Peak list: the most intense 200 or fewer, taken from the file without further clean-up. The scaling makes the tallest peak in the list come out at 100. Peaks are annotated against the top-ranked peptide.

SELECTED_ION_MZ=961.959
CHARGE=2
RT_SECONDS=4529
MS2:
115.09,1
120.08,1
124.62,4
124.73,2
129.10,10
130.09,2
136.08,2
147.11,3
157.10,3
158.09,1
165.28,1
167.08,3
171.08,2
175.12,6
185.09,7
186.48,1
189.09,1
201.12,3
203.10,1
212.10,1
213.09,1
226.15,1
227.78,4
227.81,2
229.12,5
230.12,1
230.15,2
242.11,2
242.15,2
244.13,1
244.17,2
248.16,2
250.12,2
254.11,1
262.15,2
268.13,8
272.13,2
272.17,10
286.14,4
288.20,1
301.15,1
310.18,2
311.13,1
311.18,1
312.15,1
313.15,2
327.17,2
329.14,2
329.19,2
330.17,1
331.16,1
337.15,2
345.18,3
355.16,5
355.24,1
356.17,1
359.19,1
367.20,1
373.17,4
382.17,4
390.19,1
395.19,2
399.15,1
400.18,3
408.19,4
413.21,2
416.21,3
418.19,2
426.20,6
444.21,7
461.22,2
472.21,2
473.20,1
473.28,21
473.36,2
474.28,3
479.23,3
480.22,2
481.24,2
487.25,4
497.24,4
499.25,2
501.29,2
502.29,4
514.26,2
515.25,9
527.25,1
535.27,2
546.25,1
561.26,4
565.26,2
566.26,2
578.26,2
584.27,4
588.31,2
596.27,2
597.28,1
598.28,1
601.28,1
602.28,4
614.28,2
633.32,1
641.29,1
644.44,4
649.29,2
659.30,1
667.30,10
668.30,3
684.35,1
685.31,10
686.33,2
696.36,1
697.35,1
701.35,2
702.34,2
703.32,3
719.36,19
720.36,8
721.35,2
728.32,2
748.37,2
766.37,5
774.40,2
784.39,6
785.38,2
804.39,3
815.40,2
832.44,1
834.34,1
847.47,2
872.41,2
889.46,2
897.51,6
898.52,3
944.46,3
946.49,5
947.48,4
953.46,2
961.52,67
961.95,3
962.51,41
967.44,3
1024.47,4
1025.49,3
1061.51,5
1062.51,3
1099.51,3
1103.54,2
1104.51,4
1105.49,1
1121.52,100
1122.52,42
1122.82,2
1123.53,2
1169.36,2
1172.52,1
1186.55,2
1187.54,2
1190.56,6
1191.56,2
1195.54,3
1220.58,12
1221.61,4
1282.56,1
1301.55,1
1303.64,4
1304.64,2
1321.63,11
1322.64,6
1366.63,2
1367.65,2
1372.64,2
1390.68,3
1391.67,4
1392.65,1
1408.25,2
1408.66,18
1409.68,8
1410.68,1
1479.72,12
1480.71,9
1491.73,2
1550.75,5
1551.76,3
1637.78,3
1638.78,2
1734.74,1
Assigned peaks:
- 175.12: y1
- 288.20: y2
- 473.28: y5
- 588.31: y6
- 804.39: y8
- 967.44: y9
- 1024.47: y10
- 1121.52: y11
- 561.26: y11(2+)
- 1220.58: y12
- 1321.63: y13
- 1408.66: y14
- 1479.72: y15
- 1550.75: y16
- 1637.78: y17
- 185.09: b2
- 286.14: b3
- 373.17: b4
- 444.21: b5
- 515.25: b6
- 602.28: b7
- 703.32: b8
- 158.09: y1-17
- 1104.51: y11-17
- 1303.64: y13-18
- 1390.68: y14-18
- 1391.67: y14-17
- 167.08: b2-18
- 268.13: b3-18
- 355.16: b4-18
- 426.20: b5-18
- 497.24: b6-18
- 584.27: b7-18
- 685.31: b8-18
- 784.39: b9-18
- 157.10: a2
- 345.18: a4
- 416.21: a5
- 487.25: a6
- 953.46: p-17(2+)
- 171.08: int ST-18
- 189.09: int ST
- 201.12: int TV
- 242.15: int GAL
- 331.16: int TSAA
- 359.19: int ASTV
- 136.08: immonium Y
- 356.17: b4-18 isotope
- 474.28: y5 isotope
- 1122.52: y11 isotope
- 1123.53: y11 2nd isotope
- 1304.64: y13-18 isotope
- 1322.64: y13 isotope
- 1551.76: y16 isotope
- 1638.78: y17 isotope
Proposed sequence: PSTSAASTVPGYSEDGGALR
Confidence in the match: 99%
Molecular formula: C80H127N23O32
Calculated monoisotopic mass: 1921.9017 Da
Intensity explained: 47%
Cleavages seen: 15 of 19
Protein: WD repeat domain phosphoinositide-interacting protein 1 (Wipi1, Q8R3E3)
Protein's organism: Mus musculus

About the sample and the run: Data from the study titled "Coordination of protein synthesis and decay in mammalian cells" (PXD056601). organism=Mus musculus. Digestion enzyme: trypsin. Note that the data were acquired on Orbitrap Exploris 480 with HCD fragmentation.